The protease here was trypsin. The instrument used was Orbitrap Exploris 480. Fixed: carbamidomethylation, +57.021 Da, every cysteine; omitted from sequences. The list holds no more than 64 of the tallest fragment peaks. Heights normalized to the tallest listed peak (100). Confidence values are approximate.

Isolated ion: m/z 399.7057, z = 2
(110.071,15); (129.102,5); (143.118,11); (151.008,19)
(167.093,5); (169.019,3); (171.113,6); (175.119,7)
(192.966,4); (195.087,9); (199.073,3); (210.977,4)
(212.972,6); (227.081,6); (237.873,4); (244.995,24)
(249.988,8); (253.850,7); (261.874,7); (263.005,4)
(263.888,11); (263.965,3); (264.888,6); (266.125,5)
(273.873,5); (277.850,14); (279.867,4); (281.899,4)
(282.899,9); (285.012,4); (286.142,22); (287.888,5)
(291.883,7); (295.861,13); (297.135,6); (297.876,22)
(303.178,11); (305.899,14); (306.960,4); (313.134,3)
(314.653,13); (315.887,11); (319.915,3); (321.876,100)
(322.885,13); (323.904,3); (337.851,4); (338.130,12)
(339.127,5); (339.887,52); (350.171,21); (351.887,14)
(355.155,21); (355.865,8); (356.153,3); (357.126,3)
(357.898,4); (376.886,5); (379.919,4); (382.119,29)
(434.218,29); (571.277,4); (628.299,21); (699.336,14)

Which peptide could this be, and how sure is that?
VAGHMAGR
Confidence in the match: 0.99
Lower-ranked matches: none close

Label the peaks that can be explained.
175.119,y1
303.178,y3
434.218,y4
571.277,y5
286.142,y5(2+)
628.299,y6
314.653,y6(2+)
699.336,y7
350.171,y7(2+)
171.113,b2
143.118,a2
266.125,int(AGH)
110.071,immonium H

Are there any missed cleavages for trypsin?
No site was missed.